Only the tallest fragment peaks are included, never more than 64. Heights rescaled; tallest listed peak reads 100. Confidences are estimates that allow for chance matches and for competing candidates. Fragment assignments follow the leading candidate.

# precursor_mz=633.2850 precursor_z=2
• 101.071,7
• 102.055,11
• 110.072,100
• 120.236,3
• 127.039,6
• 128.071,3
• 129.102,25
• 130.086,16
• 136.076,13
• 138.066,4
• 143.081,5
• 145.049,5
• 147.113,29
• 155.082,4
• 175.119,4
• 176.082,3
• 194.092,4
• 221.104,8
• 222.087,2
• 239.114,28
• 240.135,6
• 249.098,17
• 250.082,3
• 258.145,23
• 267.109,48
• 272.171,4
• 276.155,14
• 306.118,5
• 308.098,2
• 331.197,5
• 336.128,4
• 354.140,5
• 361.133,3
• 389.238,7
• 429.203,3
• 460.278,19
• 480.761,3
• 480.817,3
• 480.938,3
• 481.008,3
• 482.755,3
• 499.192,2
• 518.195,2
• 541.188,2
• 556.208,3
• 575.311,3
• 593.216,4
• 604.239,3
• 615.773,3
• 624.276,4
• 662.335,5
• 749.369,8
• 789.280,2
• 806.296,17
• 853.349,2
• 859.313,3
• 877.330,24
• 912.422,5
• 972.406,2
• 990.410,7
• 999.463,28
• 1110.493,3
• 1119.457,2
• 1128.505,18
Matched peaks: 147.113 (y1 +K) | 276.155 (y2 +E) | 389.238 (y3 +L) | 460.278 (y4 +A) | 662.335 (y6 +SD) | 749.369 (y7 +S) | 912.422 (y8 +Y) | 999.463 (y9 +S) | 1128.505 (y10 +E) | 267.109 (b2 +HE) | 354.140 (b3 +S) | 604.239 (b5 +YS) | 806.296 (b7 +SD) | 877.330 (b8 +A) | 990.410 (b9 +L) | 1119.457 (b10 +E) | 129.102 (y1-H2O) | 130.086 (y1-NH3) | 258.145 (y2-H2O) | 1110.493 (y10-H2O) | 249.098 (b2-H2O) | 336.128 (b3-H2O) | 499.192 (b4-H2O) | 859.313 (b8-H2O) | 972.406 (b9-H2O) | 239.114 (a2) | 624.276 (precursor-H2O²⁺) | 361.133 (int SSDA) | 102.055 (E immonium) | 110.072 (H immonium) | 136.076 (Y immonium)
Ranking:
  HESYSSDALEK (very strong, 99%)
Calculated monoisotopic mass: 1264.5572 Da
Error: -1.4 ppm
Bond coverage: 9 of 10
Observed mass: 1264.555 Da

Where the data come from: The sample under study is from Drosophila melanogaster. The proteins were cleaved with trypsin. MS instrument: Q Exactive | fragmentation: HCD.